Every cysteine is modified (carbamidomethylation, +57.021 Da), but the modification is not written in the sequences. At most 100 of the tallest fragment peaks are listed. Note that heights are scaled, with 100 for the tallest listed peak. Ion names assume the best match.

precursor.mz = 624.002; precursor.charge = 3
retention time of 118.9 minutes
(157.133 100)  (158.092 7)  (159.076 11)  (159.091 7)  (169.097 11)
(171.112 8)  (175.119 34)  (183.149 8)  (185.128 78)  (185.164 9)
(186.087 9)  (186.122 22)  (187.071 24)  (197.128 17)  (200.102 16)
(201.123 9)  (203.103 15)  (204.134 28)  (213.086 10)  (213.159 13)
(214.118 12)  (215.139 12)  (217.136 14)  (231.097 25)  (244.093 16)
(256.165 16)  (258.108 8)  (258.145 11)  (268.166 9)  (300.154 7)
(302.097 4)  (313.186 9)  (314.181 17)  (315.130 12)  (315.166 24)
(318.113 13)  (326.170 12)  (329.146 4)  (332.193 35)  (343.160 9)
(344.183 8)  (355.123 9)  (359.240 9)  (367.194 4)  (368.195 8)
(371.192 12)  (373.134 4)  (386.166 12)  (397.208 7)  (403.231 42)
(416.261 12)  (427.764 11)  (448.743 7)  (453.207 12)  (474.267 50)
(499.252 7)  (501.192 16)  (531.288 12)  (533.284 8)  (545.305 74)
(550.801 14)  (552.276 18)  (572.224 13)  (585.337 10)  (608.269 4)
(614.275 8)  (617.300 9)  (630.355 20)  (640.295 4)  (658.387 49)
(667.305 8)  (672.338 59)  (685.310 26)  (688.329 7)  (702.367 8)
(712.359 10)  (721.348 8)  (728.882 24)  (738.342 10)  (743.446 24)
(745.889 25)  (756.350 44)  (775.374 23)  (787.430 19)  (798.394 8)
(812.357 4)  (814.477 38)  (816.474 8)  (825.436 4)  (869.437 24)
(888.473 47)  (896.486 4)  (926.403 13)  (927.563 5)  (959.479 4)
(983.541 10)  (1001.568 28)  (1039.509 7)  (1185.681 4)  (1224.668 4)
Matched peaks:
204.134 y2
332.193 y3
403.231 y4
474.267 y5
545.305 y6
658.387 y7
787.430 y8
888.473 y9
1001.568 y10
1185.681 y12
185.128 b2
256.165 b3
371.192 b4
685.310 b7
756.350 b8
869.437 b9
186.122 y2-H2O
314.181 y3-H2O
315.166 y3-NH3
667.305 b7-H2O
738.342 b8-H2O
157.133 a2
158.092 QG-CO internal
159.076 AD-CO internal
186.087 QG internal
187.071 AD internal
197.128 LT-H2O internal
200.102 QA internal
203.103 TE-CO internal
213.086 TE-H2O internal
214.118 AAA internal
215.139 LT internal
231.097 TE internal
244.093 ADG internal
258.108 EQ internal
300.154 LAD internal
302.097 DGE internal
313.186 QAI internal
315.130 GEQ internal
326.170 LTE-H2O internal
329.146 EQA internal
344.183 LTE internal
373.134 ADGE internal
386.166 GEQA internal
Peptide call: ALADGEQAILTELAAAQGK 0.99
Mods: none
Bond coverage: 14 of 18
Species: Ruegeria pomeroyi
Measured neutral mass: 1868.984 Da
Likely interfering peptide: HTDVVMENLIGADMDRIPELAR, 4+, precursor 624.56. Ions: y1 175.119, y3 359.240, b4 453.207, b5 552.276, y5 585.337, b7 812.357, b8 926.403

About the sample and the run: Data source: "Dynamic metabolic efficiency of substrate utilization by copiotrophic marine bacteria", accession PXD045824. Species in the dataset: Alteromonas macleodii and Ruegeria pomeroyi DSS-3. The sample: strain: DSS-3; material: cells; medium: acetate. Proteolysis: trypsin. For these measurements the instrument was Orbitrap Fusion.